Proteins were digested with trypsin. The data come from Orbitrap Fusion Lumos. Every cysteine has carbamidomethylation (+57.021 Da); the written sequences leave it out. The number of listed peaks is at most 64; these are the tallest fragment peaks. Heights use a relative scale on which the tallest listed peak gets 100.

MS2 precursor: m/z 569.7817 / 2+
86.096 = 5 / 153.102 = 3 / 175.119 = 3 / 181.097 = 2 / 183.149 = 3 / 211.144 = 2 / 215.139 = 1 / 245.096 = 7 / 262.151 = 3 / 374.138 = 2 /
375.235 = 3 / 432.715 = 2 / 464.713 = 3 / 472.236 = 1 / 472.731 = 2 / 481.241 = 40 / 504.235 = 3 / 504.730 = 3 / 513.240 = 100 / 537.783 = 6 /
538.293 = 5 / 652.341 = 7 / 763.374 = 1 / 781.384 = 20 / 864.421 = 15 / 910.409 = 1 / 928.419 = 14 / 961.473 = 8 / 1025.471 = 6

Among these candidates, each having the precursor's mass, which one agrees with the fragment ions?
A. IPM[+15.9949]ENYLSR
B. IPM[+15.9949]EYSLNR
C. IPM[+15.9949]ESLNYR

Choice A, IPM[+15.9949]ENYLSR.

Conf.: 99%
Assigned peaks: 86.096 immonium L/I | 175.119 y(1)+ | 183.149 a(2)+ | 211.144 b(2)+ | 245.096 int(PM[+15.9949]) | 262.151 y(2)+ | 374.138 int(PM[+15.9949]E) | 375.235 y(3)+ | 432.715 y(7)-CH4SO++ | 464.713 y(7)++ | 481.241 y(8)-CH4SO++ | 504.235 y(8)-H2O++ | 504.730 y(8)-NH3++ | 513.240 y(8)++ | 537.783 precursor-CH4SO++ | 538.293 y(4)+ | 652.341 y(5)+ | 763.374 y(6)-H2O+ | 781.384 y(6)+ | 864.421 y(7)-CH4SO+ | 910.409 y(7)-H2O+ | 928.419 y(7)+ | 961.473 y(8)-CH4SO+ | 1025.471 y(8)+